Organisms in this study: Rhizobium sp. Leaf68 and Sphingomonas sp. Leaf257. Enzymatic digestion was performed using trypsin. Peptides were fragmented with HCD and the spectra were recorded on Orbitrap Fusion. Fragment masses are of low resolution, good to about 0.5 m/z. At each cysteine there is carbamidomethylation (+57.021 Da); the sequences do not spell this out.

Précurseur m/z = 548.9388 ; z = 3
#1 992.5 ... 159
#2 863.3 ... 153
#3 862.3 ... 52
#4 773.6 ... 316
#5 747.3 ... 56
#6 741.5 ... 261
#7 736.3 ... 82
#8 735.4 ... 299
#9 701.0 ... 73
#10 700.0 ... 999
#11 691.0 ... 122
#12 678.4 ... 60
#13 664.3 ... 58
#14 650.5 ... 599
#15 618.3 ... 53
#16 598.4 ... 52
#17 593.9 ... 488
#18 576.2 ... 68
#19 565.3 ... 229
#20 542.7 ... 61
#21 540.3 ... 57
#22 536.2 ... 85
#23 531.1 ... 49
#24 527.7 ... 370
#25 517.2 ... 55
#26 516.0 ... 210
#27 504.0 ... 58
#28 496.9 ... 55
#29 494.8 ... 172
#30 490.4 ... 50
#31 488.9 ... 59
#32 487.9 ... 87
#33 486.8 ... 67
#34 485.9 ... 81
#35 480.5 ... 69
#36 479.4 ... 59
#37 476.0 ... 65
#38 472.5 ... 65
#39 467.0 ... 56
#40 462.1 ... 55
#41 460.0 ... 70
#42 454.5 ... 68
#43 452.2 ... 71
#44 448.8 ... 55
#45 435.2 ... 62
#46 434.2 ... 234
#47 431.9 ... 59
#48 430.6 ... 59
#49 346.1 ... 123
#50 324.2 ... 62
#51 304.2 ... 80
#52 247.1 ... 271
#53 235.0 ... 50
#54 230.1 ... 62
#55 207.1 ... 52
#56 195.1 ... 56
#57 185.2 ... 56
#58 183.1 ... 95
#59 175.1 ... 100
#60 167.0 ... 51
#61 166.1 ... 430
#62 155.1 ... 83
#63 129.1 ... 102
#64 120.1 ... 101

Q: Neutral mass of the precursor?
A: First m/z − 1.00728, then × 3: 1643.795 Da.

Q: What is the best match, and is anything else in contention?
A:
#1 VM[Oxidation]VLGHEKGEDTASR, almost certain, 99%

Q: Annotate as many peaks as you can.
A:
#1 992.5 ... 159 [y(9)]
#2 863.3 ... 153 [y(8)]
#3 862.3 ... 52 [unknown]
#4 773.6 ... 316 [y(14)++]
#5 747.3 ... 56 [unknown]
#6 741.5 ... 261 [unknown]
#7 736.3 ... 82 [y(7) isotope]
#8 735.4 ... 299 [y(7)]
#9 701.0 ... 73 [unknown]
#10 700.0 ... 999 [y(13)++]
#11 691.0 ... 122 [y(13)-H2O++]
#12 678.4 ... 60 [unknown]
#13 664.3 ... 58 [unknown]
#14 650.5 ... 599 [y(12)++]
#15 618.3 ... 53 [unknown]
#16 598.4 ... 52 [unknown]
#17 593.9 ... 488 [y(11)++]
#18 576.2 ... 68 [unknown]
#19 565.3 ... 229 [y(10)++]
#20 542.7 ... 61 [unknown]
#21 540.3 ... 57 [unknown]
#22 536.2 ... 85 [unknown]
#23 531.1 ... 49 [unknown]
#24 527.7 ... 370 [unknown]
#25 517.2 ... 55 [unknown]
#26 516.0 ... 210 [y(14)+++]
#27 504.0 ... 58 [unknown]
#28 496.9 ... 55 [y(9)++]
#29 494.8 ... 172 [unknown]
#30 490.4 ... 50 [unknown]
#31 488.9 ... 59 [unknown]
#32 487.9 ... 87 [y(9)-H2O++]
#33 486.8 ... 67 [unknown]
#34 485.9 ... 81 [unknown]
#35 480.5 ... 69 [unknown]
#36 479.4 ... 59 [unknown]
#37 476.0 ... 65 [unknown]
#38 472.5 ... 65 [unknown]
#39 467.0 ... 56 [unknown]
#40 462.1 ... 55 [unknown]
#41 460.0 ... 70 [unknown]
#42 454.5 ... 68 [unknown]
#43 452.2 ... 71 [unknown]
#44 448.8 ... 55 [unknown]
#45 435.2 ... 62 [y(4) isotope]
#46 434.2 ... 234 [y(4)]
#47 431.9 ... 59 [unknown]
#48 430.6 ... 59 [unknown]
#49 346.1 ... 123 [b(3)]
#50 324.2 ... 62 [unknown]
#51 304.2 ... 80 [b(8)+++]
#52 247.1 ... 271 [b(2)]
#53 235.0 ... 50 [unknown]
#54 230.1 ... 62 [unknown]
#55 207.1 ... 52 [unknown]
#56 195.1 ... 56 [unknown]
#57 185.2 ... 56 [unknown]
#58 183.1 ... 95 [unknown]
#59 175.1 ... 100 [y(1)]
#60 167.0 ... 51 [unknown]
#61 166.1 ... 430 [unknown]
#62 155.1 ... 83 [unknown]
#63 129.1 ... 102 [unknown]
#64 120.1 ... 101 [unknown]

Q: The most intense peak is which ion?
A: The ion observed at m/z 700.0 is y(13)++. It represents the last 13 residues (VLGHEKGEDTASR), charge 2+.

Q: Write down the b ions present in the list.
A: b2, b3 and b8.

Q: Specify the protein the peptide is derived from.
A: Acetyl-coenzyme A carboxylase carboxyl transferase subunit alpha (accA, A0A7Y7URC0, Sphingomonas sanguinis), residues 110 to 124.